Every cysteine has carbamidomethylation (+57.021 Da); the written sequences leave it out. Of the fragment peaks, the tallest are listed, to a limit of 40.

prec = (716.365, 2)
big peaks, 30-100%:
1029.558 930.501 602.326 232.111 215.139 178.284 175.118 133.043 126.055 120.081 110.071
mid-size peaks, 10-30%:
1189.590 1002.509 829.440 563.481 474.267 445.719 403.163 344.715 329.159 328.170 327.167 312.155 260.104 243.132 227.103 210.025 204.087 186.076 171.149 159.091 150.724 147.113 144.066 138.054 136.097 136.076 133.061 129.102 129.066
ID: LECVTNLQEVAR
Certainty: 99%
Calculated mass: 1430.7188 Da
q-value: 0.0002
Measured neutral mass: 1430.715 Da
Specificity: one end was not made by the enzyme
Order taken from the database: L1-E2, N6-L7, E9-A11
Peak identities: {"immonium C(cam)": 133.043, "y1": 175.118, "a2": 215.139, "b2": 243.132, "b3": 403.163, "y4": 474.267, "y5": 602.326, "y7": 829.440, "y8": 930.501, "y9": 1029.558, "y10": 1189.590}

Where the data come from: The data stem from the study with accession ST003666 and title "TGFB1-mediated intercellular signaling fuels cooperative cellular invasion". Origin (species): Homo sapiens. Experimental condition: material: conditioned medium; strain: leader subpopulation. The peptides come from proteins digested with trypsin. Mass spectrometer Thermo Orbitrap Fusion Lumos Tribrid, fragmentation HCD.